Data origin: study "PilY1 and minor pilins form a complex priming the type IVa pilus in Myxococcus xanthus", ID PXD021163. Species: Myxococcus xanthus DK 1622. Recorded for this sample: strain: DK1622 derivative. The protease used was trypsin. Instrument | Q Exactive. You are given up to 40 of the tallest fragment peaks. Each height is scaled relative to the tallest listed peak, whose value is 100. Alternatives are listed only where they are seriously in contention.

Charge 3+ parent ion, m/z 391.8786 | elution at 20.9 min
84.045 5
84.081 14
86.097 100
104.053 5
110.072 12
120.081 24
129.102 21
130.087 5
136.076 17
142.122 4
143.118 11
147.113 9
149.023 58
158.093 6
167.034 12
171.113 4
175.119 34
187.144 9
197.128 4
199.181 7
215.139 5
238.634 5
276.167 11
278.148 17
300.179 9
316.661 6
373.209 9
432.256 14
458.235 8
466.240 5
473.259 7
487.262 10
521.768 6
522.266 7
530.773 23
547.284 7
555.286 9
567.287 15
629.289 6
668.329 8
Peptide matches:
- IDRELDGVTR [0.99]
Molecular formula: C48H84N16O18; Mass error: -0.8 ppm; Protein match: [acyl-carrier-protein] S-malonyltransferase (fabD, Q1D5F1); Residues: 315-324; Protein's organism: Myxococcus xanthus; Order not fixed by the main ion series: R3-L5, G7-V8
Peaks accounted for:
84.045 5 imm E-H2O
84.081 14 ?
86.097 100 imm L/I
104.053 5 ?
110.072 12 ?
120.081 24 ?
129.102 21 ?
130.087 5 ?
136.076 17 ?
142.122 4 ?
143.118 11 ?
147.113 9 ?
149.023 58 ?
158.093 6 y_1-NH3
167.034 12 ?
171.113 4 ?
175.119 34 y_1
187.144 9 ?
197.128 4 ?
199.181 7 ?
215.139 5 ?
238.634 5 ?
276.167 11 y_2
278.148 17 ?
300.179 9 ?
316.661 6 ?
373.209 9 ?
432.256 14 y_4
458.235 8 ?
466.240 5 ?
473.259 7 y_8 2+
487.262 10 ?
521.768 6 y_9-H2O 2+
522.266 7 y_9-H2O 2+ M+1
530.773 23 y_9 2+
547.284 7 y_5
555.286 9 ?
567.287 15 ?
629.289 6 ?
668.329 8 ?